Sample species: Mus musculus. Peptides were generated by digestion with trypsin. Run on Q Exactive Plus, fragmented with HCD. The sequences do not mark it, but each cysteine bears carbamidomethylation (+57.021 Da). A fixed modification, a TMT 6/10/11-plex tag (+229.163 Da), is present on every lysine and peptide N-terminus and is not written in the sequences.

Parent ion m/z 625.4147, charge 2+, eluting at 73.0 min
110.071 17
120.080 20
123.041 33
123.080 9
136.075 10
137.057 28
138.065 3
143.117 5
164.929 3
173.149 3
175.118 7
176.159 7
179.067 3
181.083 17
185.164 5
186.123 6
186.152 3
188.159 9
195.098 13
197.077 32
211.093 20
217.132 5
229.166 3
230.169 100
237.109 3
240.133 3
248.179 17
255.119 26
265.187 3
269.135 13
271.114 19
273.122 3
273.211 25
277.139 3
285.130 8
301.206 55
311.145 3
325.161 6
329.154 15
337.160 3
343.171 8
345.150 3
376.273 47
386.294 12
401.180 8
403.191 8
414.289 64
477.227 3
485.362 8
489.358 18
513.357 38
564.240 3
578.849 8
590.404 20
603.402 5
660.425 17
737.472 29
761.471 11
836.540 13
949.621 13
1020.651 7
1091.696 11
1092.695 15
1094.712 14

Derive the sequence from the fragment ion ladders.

The precursor ion (m/z 625.4147, charge 2+) has a neutral mass of 1248.815 Da.

y ladder, starting at 19.018 for water plus a proton, read from the C-terminus:
y1 376.273: +357.255 = K(+229.16)
y2 489.358: +113.085 = L/I
y3 590.404: +101.046 = T
y4 737.472: +147.068 = F
y5 836.540: +99.068 = V
y6 949.621: +113.081 = L/I
Spacing between the final y ion and MH+: 300.20 = A with the terminal +229.16

b ions, from the N-terminus, starting at a proton (1.007):
b1 301.206: +300.199 = A with the terminal +229.16
b2 414.289: +113.083 = L/I
b3 513.357: +99.068 = V
b4 660.425: +147.068 = F
b5 761.471: +101.046 = T
What remains between the final b ion and the whole peptide (MH+, less water)? 470.34 = maybe K(+229.16) + L/I; order not shown

The peptide in the match is ALVFTLK, at 1248.821 Da by calculation. Telling L from I takes more than these masses.

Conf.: very high, 99%
Fragment ions: 230.17 = intact tag | 414.29 = b2 | 301.21 = b1 | 376.27 = y1 | 513.36 = b3 | 737.47 = y4 | 273.21 = a1 | 590.40 = y3 | 120.08 = imm. F | 489.36 = y2 | 660.43 = b4 | 836.54 = y5 | 949.62 = y6 | 386.29 = a2 | 761.47 = b5 | 485.36 = a3